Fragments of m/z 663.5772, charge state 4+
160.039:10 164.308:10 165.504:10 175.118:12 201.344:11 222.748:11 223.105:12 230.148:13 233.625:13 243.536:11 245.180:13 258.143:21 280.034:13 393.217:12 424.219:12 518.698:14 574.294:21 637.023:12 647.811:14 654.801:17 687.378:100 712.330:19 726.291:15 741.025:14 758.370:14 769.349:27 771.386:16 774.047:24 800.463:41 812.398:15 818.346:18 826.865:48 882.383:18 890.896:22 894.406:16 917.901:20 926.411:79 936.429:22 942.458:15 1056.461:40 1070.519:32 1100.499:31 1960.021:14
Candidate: [+57.0215]-KPYQLIAQDNETEKPIDSETKM[+15.9949]
Probability correct: 30%
Annotated peaks:
726.29,y6
936.43,y8
647.81,y11^2+
712.33,y12^2+
769.35,y13^2+
826.87,y14^2+
890.90,y15^2+
926.41,y16^2+
574.29,b4
687.38,b5
800.46,b6
230.15,y2-64
818.35,y14-17^2+
882.38,y15-17^2+
894.41,y16-64^2+
917.90,y16-17^2+
258.14,internal EK

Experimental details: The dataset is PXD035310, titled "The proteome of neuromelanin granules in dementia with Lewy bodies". Organism: Homo sapiens. Digest: trypsin. Spectra were recorded on Orbitrap Fusion Lumos using HCD fragmentation.